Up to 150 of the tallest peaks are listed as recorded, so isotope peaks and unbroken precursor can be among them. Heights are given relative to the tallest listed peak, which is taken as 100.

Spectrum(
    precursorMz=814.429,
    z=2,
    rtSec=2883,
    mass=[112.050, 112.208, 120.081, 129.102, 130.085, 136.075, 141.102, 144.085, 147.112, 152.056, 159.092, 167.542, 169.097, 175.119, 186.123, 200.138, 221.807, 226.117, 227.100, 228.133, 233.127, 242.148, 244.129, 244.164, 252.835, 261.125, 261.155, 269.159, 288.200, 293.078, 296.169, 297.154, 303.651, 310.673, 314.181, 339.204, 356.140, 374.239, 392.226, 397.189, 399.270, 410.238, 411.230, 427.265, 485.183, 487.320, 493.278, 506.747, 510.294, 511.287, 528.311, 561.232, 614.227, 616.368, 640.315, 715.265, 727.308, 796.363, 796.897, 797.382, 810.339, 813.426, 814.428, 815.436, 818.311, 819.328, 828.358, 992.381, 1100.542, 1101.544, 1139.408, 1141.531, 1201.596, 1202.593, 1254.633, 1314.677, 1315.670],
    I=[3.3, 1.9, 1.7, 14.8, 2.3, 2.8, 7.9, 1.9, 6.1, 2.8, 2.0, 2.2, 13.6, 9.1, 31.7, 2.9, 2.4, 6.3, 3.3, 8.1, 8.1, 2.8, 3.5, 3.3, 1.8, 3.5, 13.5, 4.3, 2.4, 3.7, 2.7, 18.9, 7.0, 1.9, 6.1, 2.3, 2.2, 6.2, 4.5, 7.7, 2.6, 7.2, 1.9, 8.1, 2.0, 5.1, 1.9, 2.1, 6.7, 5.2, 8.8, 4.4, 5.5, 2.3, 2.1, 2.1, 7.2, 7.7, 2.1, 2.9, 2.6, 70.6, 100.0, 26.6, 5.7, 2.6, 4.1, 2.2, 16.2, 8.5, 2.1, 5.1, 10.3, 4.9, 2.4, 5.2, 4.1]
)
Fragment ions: y1 (147.112), y2 (261.155), y3 (374.239), y4 (487.320), y5 (616.368), y9 (1100.542), y10 (1201.596), y11 (1314.677), b3 (314.181), b4 (427.265), b5 (528.311), b9++ (506.747), b10 (1141.531), b11 (1254.633), y1-H2O (129.102), y1-NH3 (130.085), y2-NH3 (244.129), b3-H2O (296.169), b3-NH3 (297.154), b4-NH3 (410.238), b5-H2O (510.294), b5-NH3 (511.287), a4 (399.270), prec++ (814.428), internal-PEEE (485.183), internal-PEEEE (614.227), internal-PEEEEI (727.308), y9 iso1 (1101.544), y10 iso1 (1202.593), y11 iso1 (1315.670)
Possible peptides:
1. GAK(+57.02)LTPEEEEILNK | 70%

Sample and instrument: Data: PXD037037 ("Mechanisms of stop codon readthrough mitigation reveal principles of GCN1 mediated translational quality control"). The study covers Caenorhabditis elegans and Homo sapiens. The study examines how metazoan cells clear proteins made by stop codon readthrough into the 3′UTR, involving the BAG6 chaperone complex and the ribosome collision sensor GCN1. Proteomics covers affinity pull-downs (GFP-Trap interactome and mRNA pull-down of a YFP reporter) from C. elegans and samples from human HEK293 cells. Enzyme used for proteolysis: trypsin. How were the spectra acquired? On Q Exactive HF, using HCD.